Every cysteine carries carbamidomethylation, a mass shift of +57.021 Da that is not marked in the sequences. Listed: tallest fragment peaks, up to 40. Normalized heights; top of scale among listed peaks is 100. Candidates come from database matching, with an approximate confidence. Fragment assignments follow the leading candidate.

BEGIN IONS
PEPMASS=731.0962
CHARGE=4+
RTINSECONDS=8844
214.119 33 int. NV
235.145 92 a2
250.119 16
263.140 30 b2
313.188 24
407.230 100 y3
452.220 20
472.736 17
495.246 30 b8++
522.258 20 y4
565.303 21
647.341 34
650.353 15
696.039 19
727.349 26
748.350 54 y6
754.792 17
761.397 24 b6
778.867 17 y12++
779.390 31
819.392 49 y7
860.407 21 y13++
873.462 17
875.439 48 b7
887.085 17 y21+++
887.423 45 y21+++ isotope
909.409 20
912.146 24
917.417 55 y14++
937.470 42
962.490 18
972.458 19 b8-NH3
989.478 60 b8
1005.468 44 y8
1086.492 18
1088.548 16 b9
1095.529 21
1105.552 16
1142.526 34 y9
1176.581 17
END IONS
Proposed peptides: {"YVVRENNNVNYDWIHWAPEDPYK": "99%"}
Chemical formula: C135H185N35O39; Cleavages seen: 13 of 22

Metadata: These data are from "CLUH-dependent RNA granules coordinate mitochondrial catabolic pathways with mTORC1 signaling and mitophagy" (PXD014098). The sample was sourced from Mus musculus. Sample conditions: material: primary hepatocytes; genotype: liver-specific Cluh knockout. Peptides were generated by digestion with trypsin. Instrument: Q Exactive; fragmentation: HCD.